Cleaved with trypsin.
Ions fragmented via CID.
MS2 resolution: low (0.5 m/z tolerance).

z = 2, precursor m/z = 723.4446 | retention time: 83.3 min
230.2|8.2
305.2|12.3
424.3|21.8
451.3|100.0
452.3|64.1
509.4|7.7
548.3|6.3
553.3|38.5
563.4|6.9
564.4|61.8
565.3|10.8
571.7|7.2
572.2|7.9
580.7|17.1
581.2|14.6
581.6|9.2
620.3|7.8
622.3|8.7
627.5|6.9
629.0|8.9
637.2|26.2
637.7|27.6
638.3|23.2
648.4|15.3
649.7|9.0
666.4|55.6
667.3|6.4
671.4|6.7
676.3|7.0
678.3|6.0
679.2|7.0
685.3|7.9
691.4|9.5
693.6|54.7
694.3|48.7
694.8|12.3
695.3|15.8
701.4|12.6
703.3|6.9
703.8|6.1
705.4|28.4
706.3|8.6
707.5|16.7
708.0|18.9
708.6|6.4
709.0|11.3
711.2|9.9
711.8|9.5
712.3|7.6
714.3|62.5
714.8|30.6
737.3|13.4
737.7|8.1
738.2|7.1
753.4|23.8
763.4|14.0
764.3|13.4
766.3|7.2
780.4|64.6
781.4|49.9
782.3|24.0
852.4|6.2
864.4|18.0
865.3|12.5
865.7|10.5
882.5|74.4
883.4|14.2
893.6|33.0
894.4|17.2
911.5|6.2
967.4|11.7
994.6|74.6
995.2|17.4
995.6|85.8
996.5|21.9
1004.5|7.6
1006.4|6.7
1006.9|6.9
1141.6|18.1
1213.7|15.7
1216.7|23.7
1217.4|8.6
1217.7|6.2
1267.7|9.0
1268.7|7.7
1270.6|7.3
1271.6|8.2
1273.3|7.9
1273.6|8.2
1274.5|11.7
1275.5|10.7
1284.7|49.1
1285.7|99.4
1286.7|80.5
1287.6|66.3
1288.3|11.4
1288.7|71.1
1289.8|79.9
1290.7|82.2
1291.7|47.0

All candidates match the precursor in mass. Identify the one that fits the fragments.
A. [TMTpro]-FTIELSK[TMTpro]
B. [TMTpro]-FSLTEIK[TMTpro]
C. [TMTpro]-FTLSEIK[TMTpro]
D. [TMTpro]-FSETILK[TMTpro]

C

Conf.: high
Peak assignments: 451.3 = y1 | 995.6 = b6 | 994.6 = y6 | 882.5 = b5 | 780.4 = y4 | 714.3 = parent-18^2+ | 564.4 = y2 | 666.4 = b3 | 693.6 = y3 | 553.3 = b2 | 893.6 = y5 | 753.4 = b4 | 996.5 = b6 isotope | 424.3 = a1 | 864.4 = b5-18 | 894.4 = y5 isotope | 648.4 = b3-18 | 883.4 = b5 isotope | 865.3 = b5-18 isotope | 565.3 = y2 isotope | 667.3 = b3 isotope